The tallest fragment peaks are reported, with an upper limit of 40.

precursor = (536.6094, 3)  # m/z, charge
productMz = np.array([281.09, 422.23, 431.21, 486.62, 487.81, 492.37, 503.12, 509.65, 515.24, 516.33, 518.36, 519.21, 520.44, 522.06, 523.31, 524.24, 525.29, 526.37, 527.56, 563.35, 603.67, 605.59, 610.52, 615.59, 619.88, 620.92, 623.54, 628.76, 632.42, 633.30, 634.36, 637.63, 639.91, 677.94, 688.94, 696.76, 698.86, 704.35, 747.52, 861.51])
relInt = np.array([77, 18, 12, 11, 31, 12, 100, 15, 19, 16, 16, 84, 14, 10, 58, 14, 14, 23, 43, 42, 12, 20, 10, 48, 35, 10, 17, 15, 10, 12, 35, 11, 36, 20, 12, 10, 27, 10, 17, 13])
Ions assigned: 431.21 b(7)(2+), 487.81 b(8)(2+), 523.31 b(9)(2+), 563.35 y(5), 615.59 b(11)(2+), 634.36 y(6), 747.52 y(7), 861.51 b(7)
Matches:
#1 [+43.0058]-M[+15.9949]QKEITALAPSTMK | unlikely

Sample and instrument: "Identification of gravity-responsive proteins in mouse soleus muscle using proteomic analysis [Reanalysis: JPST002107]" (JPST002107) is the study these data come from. Sample organism: Mus musculus. Experimental condition: strain: C57BL/6J; material: soleus muscle; treatment: hypergravity. Cleaved with trypsin. Source instrument: LTQ Orbitrap Elite. Low-resolution MS/MS; allow 0.5 m/z on fragment masses.